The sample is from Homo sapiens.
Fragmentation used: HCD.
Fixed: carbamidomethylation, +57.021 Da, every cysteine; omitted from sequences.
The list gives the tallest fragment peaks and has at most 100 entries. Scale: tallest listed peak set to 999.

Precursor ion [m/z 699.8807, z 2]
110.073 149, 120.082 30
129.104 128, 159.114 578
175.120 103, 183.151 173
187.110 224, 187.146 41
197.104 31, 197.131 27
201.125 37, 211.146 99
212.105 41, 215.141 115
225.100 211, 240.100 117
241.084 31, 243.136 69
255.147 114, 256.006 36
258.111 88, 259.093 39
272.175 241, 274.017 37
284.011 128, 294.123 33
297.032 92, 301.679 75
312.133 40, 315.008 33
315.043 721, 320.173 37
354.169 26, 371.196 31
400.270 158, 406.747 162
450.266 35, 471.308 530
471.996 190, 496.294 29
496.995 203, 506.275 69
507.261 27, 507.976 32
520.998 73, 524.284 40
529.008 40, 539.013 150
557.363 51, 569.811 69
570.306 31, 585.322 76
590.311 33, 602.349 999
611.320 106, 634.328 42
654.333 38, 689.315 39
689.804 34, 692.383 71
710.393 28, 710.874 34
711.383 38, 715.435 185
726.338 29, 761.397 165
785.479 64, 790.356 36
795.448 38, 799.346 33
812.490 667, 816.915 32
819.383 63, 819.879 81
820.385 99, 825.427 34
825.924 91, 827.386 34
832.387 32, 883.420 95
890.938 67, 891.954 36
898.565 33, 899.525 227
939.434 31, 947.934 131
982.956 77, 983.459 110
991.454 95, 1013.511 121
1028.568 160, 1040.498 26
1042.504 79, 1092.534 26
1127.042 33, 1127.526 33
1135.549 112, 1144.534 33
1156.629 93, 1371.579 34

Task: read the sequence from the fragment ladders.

Precursor m/z 699.8807, charge 2+, neutral mass 1397.747 Da.

y series from the C-terminal end, starting value H2O + H+ (19.018):
y1 175.120: +156.102 = R
y2 272.175: +97.055 = P
y3 400.270: +128.095 = K
y4 471.308: +71.038 = A
y5 602.349: +131.041 = M
y6 715.435: +113.086 = L/I
y7 812.490: +97.055 = P
y8 899.525: +87.035 = S
y9 1028.568: +129.043 = E
y10 1156.629: +128.061 = Q
What is left from the last y ion to MH+: 242.13 = a gap that could be E + L/I, or K + N

Reading from the N-terminal end, the b series starts at a proton (1.007):
b2 243.136: +242.129 = a gap that could be E + L/I, or K + N
b3 371.196: +128.060 = Q

Reading, N- to C-terminus: [242.129 Da]QESPLMAKPR (unresolved stretches are given as masses). Each L may be isoleucine.

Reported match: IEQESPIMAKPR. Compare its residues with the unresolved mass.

- IE: calculated 242.127, observed 242.129
Peptide mass: 1397.734 Da (calculated).

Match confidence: 0.99
Assignments: y5 (602.35), y7 (812.49), y4 (471.31), y2 (272.18), y8 (899.53), y6 (715.44), y7²⁺ (406.75), y9 (1028.57), y3 (400.27), a2 (215.14), y2-NH3 (255.15), y1 (175.12), y10 (1156.63), y5-NH3 (585.32), b2 (243.14), y9-NH3²⁺ (506.28), y10-H2O²⁺ (569.81), y11-H2O²⁺ (634.33), y8²⁺ (450.27), b3 (371.20), y10-NH3²⁺ (570.31), b3-NH3 (354.17)